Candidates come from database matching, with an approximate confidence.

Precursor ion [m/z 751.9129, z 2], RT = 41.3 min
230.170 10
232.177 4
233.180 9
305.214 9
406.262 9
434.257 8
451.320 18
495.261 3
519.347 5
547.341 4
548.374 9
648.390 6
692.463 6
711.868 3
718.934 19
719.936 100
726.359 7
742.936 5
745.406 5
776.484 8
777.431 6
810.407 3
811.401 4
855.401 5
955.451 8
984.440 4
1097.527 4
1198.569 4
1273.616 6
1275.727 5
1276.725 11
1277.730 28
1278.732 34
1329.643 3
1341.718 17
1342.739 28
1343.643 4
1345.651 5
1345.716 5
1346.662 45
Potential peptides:
#1 [+304.2071]-FMEENPK[+304.2071] (prob. 55%)
Ions assigned:
451.320: y1 +K[+304.2071]
548.374: y2 +P
955.451: b5
305.214: cleaved tag

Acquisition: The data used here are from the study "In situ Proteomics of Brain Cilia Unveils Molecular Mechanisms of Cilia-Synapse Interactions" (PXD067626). Material from Mus musculus was analysed. Recorded for this sample: extract: streptavidin-enriched biotinylated proteins; fraction: fraction 5. Protease used: trypsin. The technique used to fragment the peptides was HCD.